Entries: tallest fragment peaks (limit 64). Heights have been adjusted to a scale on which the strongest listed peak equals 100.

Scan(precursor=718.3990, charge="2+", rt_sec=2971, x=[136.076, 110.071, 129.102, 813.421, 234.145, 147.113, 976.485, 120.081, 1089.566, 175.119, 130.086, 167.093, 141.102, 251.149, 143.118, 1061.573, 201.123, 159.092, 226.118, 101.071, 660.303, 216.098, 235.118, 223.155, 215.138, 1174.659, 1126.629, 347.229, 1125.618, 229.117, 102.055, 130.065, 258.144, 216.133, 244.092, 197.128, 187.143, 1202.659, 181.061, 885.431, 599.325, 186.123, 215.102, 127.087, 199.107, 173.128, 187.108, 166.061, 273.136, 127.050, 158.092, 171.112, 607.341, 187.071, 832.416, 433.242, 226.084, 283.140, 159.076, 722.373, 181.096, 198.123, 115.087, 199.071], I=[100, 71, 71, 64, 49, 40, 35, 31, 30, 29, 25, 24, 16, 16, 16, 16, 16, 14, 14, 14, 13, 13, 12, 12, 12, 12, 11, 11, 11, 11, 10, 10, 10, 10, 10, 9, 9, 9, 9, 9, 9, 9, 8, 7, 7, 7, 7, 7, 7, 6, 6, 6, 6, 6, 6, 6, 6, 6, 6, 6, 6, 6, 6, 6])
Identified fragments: {"Imm-Q": 101.071, "y1-H2O": 129.102, "y1-NH3": 130.086, "Imm-Y": 136.076, "y1": 147.113, "y2-H2O": 216.133, "y2": 234.145, "y3": 347.229, "b5": 599.325, "b7": 813.421, "b8": 976.485, "a9": 1061.573, "b9": 1089.566, "a10": 1174.659, "b10": 1202.659}
Suggested sequence: [+57.0215]-RAQSVVDYLISK (0.45)

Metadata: The biological source of the sample is Escherichia coli. The protease here was trypsin. Instrument = Q Exactive; fragmentation = HCD.